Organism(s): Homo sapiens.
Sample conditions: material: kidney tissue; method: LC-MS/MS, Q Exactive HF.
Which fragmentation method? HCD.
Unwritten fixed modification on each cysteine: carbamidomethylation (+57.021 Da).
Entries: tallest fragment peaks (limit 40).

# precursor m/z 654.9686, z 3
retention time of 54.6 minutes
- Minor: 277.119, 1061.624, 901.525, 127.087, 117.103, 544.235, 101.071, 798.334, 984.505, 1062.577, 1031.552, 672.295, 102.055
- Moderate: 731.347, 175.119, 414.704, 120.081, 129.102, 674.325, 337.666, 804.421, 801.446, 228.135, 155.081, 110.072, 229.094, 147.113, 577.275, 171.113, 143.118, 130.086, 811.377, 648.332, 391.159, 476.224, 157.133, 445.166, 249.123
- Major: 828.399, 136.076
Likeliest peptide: NNSEVGASGYGVPGPTWDR (secure)
Mods: none | Molecular formula: C84H123N25O30 | Calculated mass: 1961.8868 Da | Matched intensity: 67% | Bonds covered: 10 of 18 | Organism: Homo sapiens
Fragment matches:
y(7) 828.40
imm Y 136.08
y(6) 731.35
y(1) 175.12
y(7)++ 414.70
y(5) 674.33
y(5)++ 337.67
int VGA 228.14
int PG 155.08
b(2) 229.09
y(4) 577.28
y(7)-NH3 811.38
y(3) 476.22
b(4) 445.17
int PG-CO 127.09
b(5) 544.24
b(9)-H2O 798.33
b(7) 672.30
imm E 102.06